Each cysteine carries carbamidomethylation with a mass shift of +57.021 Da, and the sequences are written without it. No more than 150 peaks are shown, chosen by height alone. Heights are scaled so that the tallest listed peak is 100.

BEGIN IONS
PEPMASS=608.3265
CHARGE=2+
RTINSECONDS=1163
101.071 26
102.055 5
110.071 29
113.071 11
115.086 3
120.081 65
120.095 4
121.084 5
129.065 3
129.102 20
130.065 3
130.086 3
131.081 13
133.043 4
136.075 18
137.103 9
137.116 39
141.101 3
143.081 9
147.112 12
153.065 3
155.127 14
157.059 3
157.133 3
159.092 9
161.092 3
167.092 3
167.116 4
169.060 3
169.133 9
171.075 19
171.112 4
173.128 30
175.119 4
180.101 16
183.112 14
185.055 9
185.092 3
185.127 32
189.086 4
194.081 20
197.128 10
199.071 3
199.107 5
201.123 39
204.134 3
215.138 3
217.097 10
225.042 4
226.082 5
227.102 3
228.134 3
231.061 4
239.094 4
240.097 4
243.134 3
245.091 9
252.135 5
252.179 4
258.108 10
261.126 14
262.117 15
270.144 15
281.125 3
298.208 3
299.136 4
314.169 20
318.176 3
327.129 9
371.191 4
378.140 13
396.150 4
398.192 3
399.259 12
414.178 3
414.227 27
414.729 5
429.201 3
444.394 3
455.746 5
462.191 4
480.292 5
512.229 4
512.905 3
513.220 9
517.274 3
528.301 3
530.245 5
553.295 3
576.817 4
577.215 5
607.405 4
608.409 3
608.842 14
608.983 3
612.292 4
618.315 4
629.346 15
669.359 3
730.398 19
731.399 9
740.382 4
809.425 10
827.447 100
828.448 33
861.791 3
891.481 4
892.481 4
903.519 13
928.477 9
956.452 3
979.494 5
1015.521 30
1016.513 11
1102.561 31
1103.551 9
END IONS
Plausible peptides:
1. ISSTPTTETIR(+10.01), 0.99
PTMs: a heavy SILAC label on R11
Molecular formula: C44[13C]6H88N10[15N]4O20
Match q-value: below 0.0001
Source protein: ATPase family AAA domain-containing protein 5 (ATAD5, Q96QE3)
Residues: 600-610
Order not shown by the fragments: S3-T4
Peak assignments: 102.055 immonium E, 167.116 y1-H2O, 173.128 a2, 183.112 b2-H2O, 185.127 y1, 201.123 b2, 270.144 b3-H2O, 298.208 y2, 371.191 b4-H2O, 399.259 y3, 414.227 y7++, 414.729 y7++ isotope, 455.746 y8-H2O++, 528.301 y4, 530.245 int(PTTET), 629.346 y5, 730.398 y6, 731.399 y6 isotope, 827.447 y7, 828.448 y7 isotope, 1015.521 y9, 1102.561 y10

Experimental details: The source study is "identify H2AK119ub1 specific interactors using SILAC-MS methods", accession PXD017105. The biological source of the sample is Homo sapiens. Protein digestion was performed with trypsin. Spectra were acquired by HCD fragmentation; the instrument was Q Exactive.